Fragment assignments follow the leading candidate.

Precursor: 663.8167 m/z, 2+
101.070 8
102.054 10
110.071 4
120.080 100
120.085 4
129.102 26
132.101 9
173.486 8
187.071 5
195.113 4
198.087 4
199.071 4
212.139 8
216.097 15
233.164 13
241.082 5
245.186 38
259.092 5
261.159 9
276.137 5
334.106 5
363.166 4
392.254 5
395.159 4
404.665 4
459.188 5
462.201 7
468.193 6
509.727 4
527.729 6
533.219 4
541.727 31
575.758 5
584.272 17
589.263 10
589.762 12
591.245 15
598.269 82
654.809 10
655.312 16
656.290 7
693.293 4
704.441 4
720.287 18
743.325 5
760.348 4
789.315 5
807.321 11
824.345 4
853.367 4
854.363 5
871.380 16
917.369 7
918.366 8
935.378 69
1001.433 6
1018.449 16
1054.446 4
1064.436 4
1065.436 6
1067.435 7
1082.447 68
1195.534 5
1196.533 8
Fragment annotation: y1 +L 132.101; y2 +L 245.186; y3 +F 392.254; b2 +KM[Oxidation] 276.137; b4 +GE 462.201; b5 +E 591.245; b6 +E 720.287; b7 +S 807.321; b8 +Q 935.378; b8^2+ 468.193; b9 +F 1082.447; b9^2+ 541.727; b10 +L 1195.534; b10^2+ 598.269; b2-CH4SO 212.139; b6-CH4SO 656.290; b7-CH4SO 743.325; b7-H2O 789.315; b7-H2O^2+ 395.159; b8-CH4SO 871.380; b8-H2O 917.369; b8-H2O^2+ 459.188; b9-CH4SO 1018.449; b9-H2O 1064.436; b9-NH3^2+ 533.219; b10-H2O^2+ 589.263; a9 1054.446; prec-H2O^2+ 654.809; int GE 187.071; int SQ-H2O 198.087; int SQ 216.097; int FL-CO 233.164; int EE-H2O 241.082; int EE 259.092; int FL 261.159; int M[Oxidation]GE 334.106; int SQF 363.166; imm(Q) 101.070; imm(E) 102.054; imm(F) 120.080; b10-H2O^2+ iso1 589.762; b8-H2O iso1 918.366
Candidate: KM[Oxidation]GEEESQFLL
Confidence in the match: almost certain
PTMs: oxidation on M2
Chemical formula: C57H91N13O21S
Theoretical neutral mass: 1325.6173 Da
Explained intensity: 82%
Cleavages seen: 8 of 10
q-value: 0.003
Protein: Ubiquitin carboxyl-terminal hydrolase 34 (USP34, Q70CQ2)
Taxon: Homo sapiens
Neutral mass: 1325.619 Da
Order taken from the database: K1-M2, G3-E4

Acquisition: Sample origin: Homo sapiens. Experimental condition: run type: fraction series; strain: SK-N-MC expressing HLA-A*02:01; material: cells; health: Ewing sarcoma; treatment: interferon gamma; dose: 100 IU/mL; time: 24 h; extract: HLA class I peptides (bb7.2 immunoprecipitation); fraction: 4. Measurement was carried out with no protease digestion. The instrument was Orbitrap Fusion, and the fragmentation method was HCD.